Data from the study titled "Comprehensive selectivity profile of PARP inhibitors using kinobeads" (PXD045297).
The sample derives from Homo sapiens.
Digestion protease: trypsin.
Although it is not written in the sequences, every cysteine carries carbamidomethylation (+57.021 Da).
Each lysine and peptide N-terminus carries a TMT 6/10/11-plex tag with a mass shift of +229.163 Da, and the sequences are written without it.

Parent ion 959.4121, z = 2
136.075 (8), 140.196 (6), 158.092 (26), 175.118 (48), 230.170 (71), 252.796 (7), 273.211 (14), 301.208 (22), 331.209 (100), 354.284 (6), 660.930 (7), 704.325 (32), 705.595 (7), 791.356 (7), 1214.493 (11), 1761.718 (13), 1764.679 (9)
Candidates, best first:
1. ACGADSYEMEEDGVR - 90%
Modified residues: only the fixed ones
Intensity explained: 86%
Backbone bonds with an ion: 6 of 14
Organism: Homo sapiens
Order not fixed by the main ion series: C2-D5, Y7-M9, E10-D12, G13-V14
Assigned peaks:
136.075 8 imm(Y)
140.196 6 n/a
158.092 26 y1-17
175.118 48 y1
230.170 71 whole tag
252.796 7 n/a
273.211 14 a1
301.208 22 b1
331.209 100 y3
354.284 6 n/a
660.930 7 n/a
704.325 32 b5
705.595 7 n/a
791.356 7 b6
1214.493 11 b9
1761.718 13 n/a
1764.679 9 n/a